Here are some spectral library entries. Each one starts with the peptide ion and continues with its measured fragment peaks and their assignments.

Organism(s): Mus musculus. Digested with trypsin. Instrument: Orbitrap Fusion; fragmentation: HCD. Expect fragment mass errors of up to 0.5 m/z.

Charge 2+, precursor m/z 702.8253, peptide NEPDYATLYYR
130.1 12
136.1 8 imm. Y
171.1 10
175.2 12 y1
185.1 17
199.1 18
201.1 11
213.1 27
216.1 42 a2
217.1 7
226.1 17 b2-H2O
244.1 24 b2
320.1 3 y2-H2O
324.1 3 b3-NH3
331.2 8
338.2 7 y2
341.1 4 b3
376.1 13
401.5 6
444.4 4
447.2 7
458.4 5
493.2 4
499.9 12
501.3 14 y3
502.2 4 y3 13C
530.2 5
564.3 5
572.5 12 y9-H2O^2+
581.5 53 y9^2+
614.4 12 y4
615.3 5 y4 13C
641.5 4
663.4 4
685.1 7
689.4 4
715.5 32 y5
716.4 11 y5 13C
786.4 31 y6
787.4 17 y6 13C
802.4 5
803.4 4
832.3 3
859.5 4
870.4 5
888.4 4
915.5 5
923.6 3
949.5 42 y7
950.5 23 y7 13C
972.6 6
998.5 4
1064.5 31 y8
1065.5 18 y8 13C
1085.6 5
1086.6 3
1143.6 5 y9-H2O
1144.6 5 y9-NH3
1161.6 100 y9
1162.6 75 y9 13C
1163.6 4
1234.7 5
1300.5 4
1301.7 4
Certainty: confident

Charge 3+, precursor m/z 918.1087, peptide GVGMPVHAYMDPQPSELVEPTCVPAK
129.2 80 a2 or y1-H2O
136.1 91 imm. Y
147.0 35 y1
159.1 44
175.1 40
185.1 36
214.1 39 b3
226.2 60
230.1 31
244.1 31
296.2 31
299.2 29
314.1 42
315.2 100 y3
317.1 28 a4
342.1 26
427.2 33
503.3 31
535.3 28
585.3 28
590.3 34
627.6 29
628.4 41 b12^2+
644.1 31
649.9 39
685.4 56 y13^2+
692.4 29 b13^2+
715.4 82 y7
716.4 48 y7 13C
753.4 63
754.5 43
756.5 40
765.1 46
836.1 52
844.4 84 y8
845.4 50 y8 13C
846.6 37
849.3 37 b16^2+
879.6 43
909.6 49
912.5 45 b9
943.5 100 y9
944.5 72 y9 13C
1019.8 45 b19^2+
1037.2 37
1043.5 60 b10
1050.7 37
1056.5 50 y10
1066.3 46
1118.7 98 b21^2+
1148.8 46
1158.5 79 b11
1159.5 79
1161.8 64
1162.7 77
1245.6 29
1271.3 26
1298.8 27 y24^2+
1327.2 52
1369.7 76 y13
1370.7 68 y13 13C
1383.6 60 b13
1384.6 51 b13 13C
1385.6 27
Certainty: confident

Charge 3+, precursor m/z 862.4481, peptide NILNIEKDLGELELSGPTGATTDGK
129.1 15 y1-H2O
136.1 9
159.1 11
175.1 10
200.1 78 a2
201.1 10
204.2 13 y2
228.1 57 b2
229.1 11
243.1 20
333.2 10
341.2 23 b3
420.3 18 y4
424.4 31 y9^2+
443.6 10
452.8 9 y10^2+
455.2 21 b4
521.3 19 y5
555.8 10 b10^2+
568.4 18 b5
592.3 10 y6
620.5 33 b11^2+
649.3 25 y7
650.3 10 y7 13C
654.2 9
676.7 13
677.3 13 b12^2+
732.7 13
737.4 9
741.6 24 b13^2+
750.4 14 y8
785.5 20
786.4 9
808.5 13 b7-NH3
847.4 69 y9
848.5 36 y9 13C
865.6 14
898.6 12
904.5 100 y10
905.5 58 y10 13C
930.9 15
991.5 97 y11
992.5 51 y11 13C
993.5 14
1000.8 10
1012.6 16
1027.6 11
1053.6 21 b9
1054.6 11 b9 13C
1059.1 11
1104.6 31 y12
1105.6 24 y12 13C
1110.6 11 b10
1123.3 13 y22^2+
1141.6 15
1179.9 15 y23^2+
1233.6 15 y13
1239.6 37 b11
1240.7 26 b11 13C
1241.7 10
1254.7 12
1255.6 12
1352.8 9 b12
1353.7 9 b12 13C
Certainty: confident

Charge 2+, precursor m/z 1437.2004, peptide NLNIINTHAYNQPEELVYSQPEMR
159.0 24
175.1 25 y1
204.1 12
228.2 21 b2
306.2 15 y2
342.1 17 b3
371.2 11
432.3 13
455.1 13 b4
456.2 15
469.4 13
498.3 19
532.2 45 y4
569.2 14
614.2 14
615.3 56
625.3 12
660.2 22 y5
708.3 14
747.4 27 y6
774.3 12
779.1 12
783.4 12 b7
788.6 25
820.5 54
821.6 29
829.7 18
883.7 12
893.9 14
897.2 15
910.3 29 y7
911.4 19 y7 13C
925.6 23
932.3 19
982.6 34 b17^2+
992.6 28
1009.5 16 y8
1010.9 18
1046.7 19
1070.4 17
1083.6 31
1089.5 16
1121.6 100
1122.6 63
1154.2 37
1158.6 35
1164.7 61
1199.6 42
1200.6 30
1221.9 29
1233.1 33
1242.3 20
1269.7 26
1292.4 34
1301.5 20
1308.6 17
1365.6 16
1371.8 19
1386.6 24
1396.7 17 b12
1414.7 16
1429.0 22 precursor-NH3^2+
1429.8 37
1439.4 15
Certainty: confident

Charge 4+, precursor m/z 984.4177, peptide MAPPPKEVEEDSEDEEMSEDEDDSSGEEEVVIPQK
130.1 3 y1-NH3
147.1 3 y1
175.1 5 a2
187.1 3
198.2 2
203.1 5 b2
226.1 16
245.1 4
258.1 3 y2-NH3
259.1 6
275.2 4 y2
300.2 3 b3
337.3 4
354.3 3 y3-H2O
372.3 100 y3
373.2 16 y3 13C
374.2 4
485.4 30 y4
486.4 6 y4 13C
511.3 3
555.0 2
584.4 11 y5
585.5 3 y5 13C
612.5 3
619.4 5
648.5 3
677.0 11
683.5 7 y6
684.4 3 y6 13C
732.5 2
741.6 9
742.4 3
777.6 4
778.5 3
797.0 4
806.0 21
807.1 5
812.6 6 y7
842.6 5
854.9 5
872.1 5
906.7 12 b16^2+
907.5 11
941.6 7 y8
979.5 8 b9
1007.0 3
1016.1 3 b18^2+
1021.5 3
1037.2 7
1062.5 3
1071.7 3
1101.7 3
1108.5 3 b10
1127.6 6 y10
1128.6 4 y10 13C
1138.2 2 b20^2+
1158.7 3
1214.6 3 y11
1215.6 2 y11 13C
1216.7 5
1223.5 3 b11
1251.8 3
1260.2 2
1301.7 2 y12
Certainty: confident